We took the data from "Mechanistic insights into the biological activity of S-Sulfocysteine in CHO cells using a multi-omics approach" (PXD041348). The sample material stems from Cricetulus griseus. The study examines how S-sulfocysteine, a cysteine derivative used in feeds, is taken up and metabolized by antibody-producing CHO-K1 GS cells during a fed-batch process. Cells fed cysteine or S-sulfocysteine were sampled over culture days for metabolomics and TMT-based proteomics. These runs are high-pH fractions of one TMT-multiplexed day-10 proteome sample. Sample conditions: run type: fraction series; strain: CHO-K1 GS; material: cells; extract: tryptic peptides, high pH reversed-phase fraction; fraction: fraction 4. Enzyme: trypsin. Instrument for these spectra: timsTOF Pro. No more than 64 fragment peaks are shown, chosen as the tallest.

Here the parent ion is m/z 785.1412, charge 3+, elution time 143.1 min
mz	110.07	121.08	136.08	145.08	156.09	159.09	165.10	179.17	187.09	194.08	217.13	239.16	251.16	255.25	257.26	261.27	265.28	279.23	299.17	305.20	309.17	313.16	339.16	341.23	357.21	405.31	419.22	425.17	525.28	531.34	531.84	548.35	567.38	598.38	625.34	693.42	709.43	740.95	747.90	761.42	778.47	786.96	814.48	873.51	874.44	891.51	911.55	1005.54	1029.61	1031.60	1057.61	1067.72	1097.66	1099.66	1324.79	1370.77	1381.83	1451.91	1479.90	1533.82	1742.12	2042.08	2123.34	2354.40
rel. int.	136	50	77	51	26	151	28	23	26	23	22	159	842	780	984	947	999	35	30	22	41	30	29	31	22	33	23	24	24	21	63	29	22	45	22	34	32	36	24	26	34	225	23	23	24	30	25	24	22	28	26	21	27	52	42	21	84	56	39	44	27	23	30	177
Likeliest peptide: [TMTpro]-K[TMTpro]LPDVYGVFQFK[TMTpro] (70%) / something unlisted (30%)
Assigned peaks: immonium Y 136.08, b4²⁺ 531.84, y2 598.38, y3-NH3 709.43, b8²⁺ 740.95, b9²⁺ 814.48, y4 873.51, y6 1029.61, b6 1324.79, b7 1381.83